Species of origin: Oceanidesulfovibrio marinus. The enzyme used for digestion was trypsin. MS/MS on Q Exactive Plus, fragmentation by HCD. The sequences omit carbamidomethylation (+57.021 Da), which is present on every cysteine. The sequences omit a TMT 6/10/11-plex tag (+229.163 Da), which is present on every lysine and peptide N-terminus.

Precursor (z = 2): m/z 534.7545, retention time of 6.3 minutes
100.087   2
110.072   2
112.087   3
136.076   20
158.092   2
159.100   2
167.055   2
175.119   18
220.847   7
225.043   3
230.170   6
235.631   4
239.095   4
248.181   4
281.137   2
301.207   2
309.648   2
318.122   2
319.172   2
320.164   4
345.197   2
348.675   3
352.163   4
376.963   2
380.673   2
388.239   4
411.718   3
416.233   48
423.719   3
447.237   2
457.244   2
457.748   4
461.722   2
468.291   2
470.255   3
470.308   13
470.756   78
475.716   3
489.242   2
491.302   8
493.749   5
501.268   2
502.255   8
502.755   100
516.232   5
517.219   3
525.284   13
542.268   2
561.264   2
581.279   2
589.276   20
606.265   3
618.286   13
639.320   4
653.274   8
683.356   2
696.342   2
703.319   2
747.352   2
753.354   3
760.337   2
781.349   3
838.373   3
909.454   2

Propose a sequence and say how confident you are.
  ADPSM[+15.9949]M[+15.9949]R (probable, 95%)

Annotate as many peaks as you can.
175.119: y1 | 653.274: y5 | 301.207: b1 | 416.233: b2 | 747.352: b5 | 158.092: y1-NH3 | 589.276: y5-CH4SO | 683.356: b5-CH4SO | 388.239: a2 | 502.755: parent-CH4SO++ | 112.087: Imm-R-NH3 | 230.170: whole tag

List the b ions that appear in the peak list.
b1, b2 and b5.

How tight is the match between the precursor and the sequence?
By calculation the m/z is 534.7544, which means an error of +0.2 ppm.

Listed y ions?
y1 and y5.

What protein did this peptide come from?
histidine kinase (E8L03_09110, A0ABX6NH97), residues 585 to 591; number of other genes with the same peptide: 2.